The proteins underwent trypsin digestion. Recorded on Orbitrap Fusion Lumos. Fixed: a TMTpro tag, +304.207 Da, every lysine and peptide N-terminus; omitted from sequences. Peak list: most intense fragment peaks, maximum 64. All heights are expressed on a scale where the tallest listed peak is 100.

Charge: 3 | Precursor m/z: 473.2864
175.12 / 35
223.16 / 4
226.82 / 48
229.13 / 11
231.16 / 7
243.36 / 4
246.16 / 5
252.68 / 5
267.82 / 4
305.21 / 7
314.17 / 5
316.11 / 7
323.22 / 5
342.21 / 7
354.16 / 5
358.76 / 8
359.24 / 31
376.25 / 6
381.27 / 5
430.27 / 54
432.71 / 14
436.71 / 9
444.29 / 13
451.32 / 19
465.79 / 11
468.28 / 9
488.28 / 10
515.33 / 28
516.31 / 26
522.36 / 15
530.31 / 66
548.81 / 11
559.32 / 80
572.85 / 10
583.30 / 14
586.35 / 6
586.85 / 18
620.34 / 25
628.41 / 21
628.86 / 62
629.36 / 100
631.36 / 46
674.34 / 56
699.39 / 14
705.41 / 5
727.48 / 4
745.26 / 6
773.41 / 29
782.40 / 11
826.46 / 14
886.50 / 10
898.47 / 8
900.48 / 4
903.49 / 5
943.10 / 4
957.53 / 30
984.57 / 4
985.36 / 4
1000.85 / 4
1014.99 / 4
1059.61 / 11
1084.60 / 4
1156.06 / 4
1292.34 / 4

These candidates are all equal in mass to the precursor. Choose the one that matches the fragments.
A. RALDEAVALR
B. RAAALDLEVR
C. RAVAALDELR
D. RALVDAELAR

It's D: RALVDAELAR.

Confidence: 99%
Assigned peaks:
559.32 y5
530.31 b7++
674.34 y6
430.27 b5++
175.12 y1
359.24 y3
957.53 y9
773.41 y7
515.33 b2-NH3
628.41 b3-NH3
586.85 b8++
229.13 y2-NH3
1059.61 b7
465.79 b6++
886.50 y8
488.28 y4
342.21 y3-NH3
305.21 intact tag
316.11 internal DAE
231.16 b1++
314.17 internal AEL
323.22 b3++
246.16 y2
727.48 b4-NH3